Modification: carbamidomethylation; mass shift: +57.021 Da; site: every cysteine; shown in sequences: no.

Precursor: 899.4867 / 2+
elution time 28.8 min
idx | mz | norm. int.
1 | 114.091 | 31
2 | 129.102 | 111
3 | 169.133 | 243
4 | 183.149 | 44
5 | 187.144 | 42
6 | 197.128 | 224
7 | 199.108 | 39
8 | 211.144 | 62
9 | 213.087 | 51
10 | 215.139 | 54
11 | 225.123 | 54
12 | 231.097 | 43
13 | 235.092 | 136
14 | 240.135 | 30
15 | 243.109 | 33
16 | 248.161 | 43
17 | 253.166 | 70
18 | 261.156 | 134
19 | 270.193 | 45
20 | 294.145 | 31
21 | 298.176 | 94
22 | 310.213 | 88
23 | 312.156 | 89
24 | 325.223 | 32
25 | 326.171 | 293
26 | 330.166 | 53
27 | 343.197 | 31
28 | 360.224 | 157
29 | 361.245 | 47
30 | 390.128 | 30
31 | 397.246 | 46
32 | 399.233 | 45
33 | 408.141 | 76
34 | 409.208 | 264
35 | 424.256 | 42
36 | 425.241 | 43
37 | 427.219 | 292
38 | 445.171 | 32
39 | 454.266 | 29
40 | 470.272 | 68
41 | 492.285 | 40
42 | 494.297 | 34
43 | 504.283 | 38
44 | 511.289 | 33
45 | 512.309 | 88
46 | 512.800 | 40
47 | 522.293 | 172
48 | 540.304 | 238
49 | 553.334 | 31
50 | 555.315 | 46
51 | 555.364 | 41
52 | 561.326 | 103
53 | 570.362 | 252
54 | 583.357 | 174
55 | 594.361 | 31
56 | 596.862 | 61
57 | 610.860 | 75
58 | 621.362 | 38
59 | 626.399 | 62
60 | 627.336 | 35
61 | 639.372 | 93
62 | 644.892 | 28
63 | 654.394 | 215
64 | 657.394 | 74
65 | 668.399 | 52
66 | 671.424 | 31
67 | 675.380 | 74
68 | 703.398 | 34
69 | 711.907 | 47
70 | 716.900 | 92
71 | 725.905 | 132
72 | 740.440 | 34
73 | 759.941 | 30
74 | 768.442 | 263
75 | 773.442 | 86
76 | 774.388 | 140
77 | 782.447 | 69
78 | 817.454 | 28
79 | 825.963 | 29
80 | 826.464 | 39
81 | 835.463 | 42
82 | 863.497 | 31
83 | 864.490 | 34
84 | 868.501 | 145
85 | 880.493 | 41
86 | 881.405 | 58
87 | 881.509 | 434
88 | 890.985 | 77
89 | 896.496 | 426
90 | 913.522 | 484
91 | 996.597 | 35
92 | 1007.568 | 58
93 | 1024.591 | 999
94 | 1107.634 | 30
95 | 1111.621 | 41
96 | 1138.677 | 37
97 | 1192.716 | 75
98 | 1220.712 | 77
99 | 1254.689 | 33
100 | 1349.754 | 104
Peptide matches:
- LREALANQKPVETISE	confident
Modifications: none
Theoretical neutral mass: 1796.9632 Da
Mass error: -2.4 ppm
Share of listed intensity explained: 51%
Bond coverage: 14 of 15
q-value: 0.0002
Explained peaks:
* 235.092 = y2
* 774.388 = y7
* 270.193 = b2
* 399.233 = b3
* 470.272 = b4
* 583.357 = b5
* 654.394 = b6
* 768.442 = b7
* 896.496 = b8
* 1024.591 = b9
* 512.800 = b9++
* 561.326 = b10++
* 1220.712 = b11
* 610.860 = b11++
* 1349.754 = b12
* 675.380 = b12++
* 725.905 = b13++
* 782.447 = b14++
* 825.963 = b15++
* 330.166 = y3-H2O
* 253.166 = b2-NH3
* 1007.568 = b9-NH3
* 504.283 = b9-NH3++
* 716.900 = b13-H2O++
* 773.442 = b14-H2O++
* 817.454 = b15-NH3++
* 555.364 = a5
* 626.399 = a6
* 740.440 = a7
* 868.501 = a8
* 996.597 = a9
* 1192.716 = a11
* 325.223 = int(KPV)
* 326.171 = int(PVE)
* 427.219 = int(PVET)
* 454.266 = int(KPVE)
* 540.304 = int(PVETI)
* 627.336 = int(PVETIS)
* 826.464 = b15++ isotope

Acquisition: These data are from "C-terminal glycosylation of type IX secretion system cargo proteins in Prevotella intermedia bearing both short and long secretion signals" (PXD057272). The sample analysed here came from Prevotella intermedia ATCC 25611 = DSM 20706. The sample: strain: ATCC 25611; medium: brain-heart infusion and tryptic soy broth with hemin, vitamin K and cysteine; time: 24 h growth. Digestion of the proteins employed trypsin. Instrument = Orbitrap Fusion Lumos.